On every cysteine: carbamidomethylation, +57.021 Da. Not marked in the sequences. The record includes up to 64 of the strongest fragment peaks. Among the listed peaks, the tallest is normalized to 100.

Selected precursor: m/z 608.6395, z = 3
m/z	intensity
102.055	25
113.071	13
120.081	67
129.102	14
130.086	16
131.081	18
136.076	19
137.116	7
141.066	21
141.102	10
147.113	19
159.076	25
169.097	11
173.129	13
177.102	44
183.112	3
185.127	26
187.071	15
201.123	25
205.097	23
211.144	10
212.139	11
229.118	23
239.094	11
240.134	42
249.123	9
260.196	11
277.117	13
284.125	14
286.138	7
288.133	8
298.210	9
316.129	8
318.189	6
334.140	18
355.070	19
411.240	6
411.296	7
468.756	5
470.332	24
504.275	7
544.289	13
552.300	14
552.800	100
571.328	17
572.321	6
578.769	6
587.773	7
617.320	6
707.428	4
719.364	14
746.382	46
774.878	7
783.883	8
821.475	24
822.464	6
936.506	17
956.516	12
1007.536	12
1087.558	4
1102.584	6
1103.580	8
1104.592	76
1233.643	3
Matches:
1) GTVEGFEPADNK(+8.01)CLLR(+10.01) (99%)
Formula: C65[13C]12H124N16[15N]6O26S
Calculated mass: 1822.9003 Da
Precursor error: -2.0 ppm
Share of listed intensity explained: 73%
Cleavages seen: 13 of 15
Observed mass: 1822.897 Da
Annotated peaks: [(102.055, "E immonium"), (120.081, "F immonium"), (131.081, "a2"), (141.066, "b2-H2O"), (141.102, "int PA-CO"), (159.076, "b2"), (169.097, "int PA"), (173.129, "int TV-CO"), (177.102, "int GF-CO"), (183.112, "int TV-H2O"), (185.127, "y1"), (187.071, "int EG"), (201.123, "int TV"), (205.097, "int GF"), (229.118, "int VE"), (240.134, "b3-H2O"), (249.123, "int FE-CO"), (277.117, "int FE"), (284.125, "int PAD"), (286.138, "int VEG"), (298.210, "y2"), (316.129, "int EGF-H2O"), (334.140, "int EGF"), (411.240, "y6 2+"), (411.296, "y3"), (468.756, "y7 2+"), (504.275, "y8 2+"), (544.289, "y9-NH3 2+"), (552.800, "y9 2+"), (571.328, "y4"), (617.320, "y10 2+"), (707.428, "y5"), (719.364, "y12 2+"), (774.878, "y13-H2O 2+"), (783.883, "y13 2+"), (821.475, "y6"), (936.506, "y7"), (1007.536, "y8"), (1087.558, "y9-NH3"), (1104.592, "y9"), (1233.643, "y10")]

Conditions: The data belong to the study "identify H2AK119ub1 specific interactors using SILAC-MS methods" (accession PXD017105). The biological material was derived from Homo sapiens. Experimental condition: strain: HEK293T; material: nuclear extract pull-down; extract: mononucleosome pull-down, in-gel digest; bait: H2AK119ub1 mononucleosome and unmodified H2A mononucleosome mixed. Proteolysis: trypsin. Mass spectrometer Q Exactive, fragmentation HCD.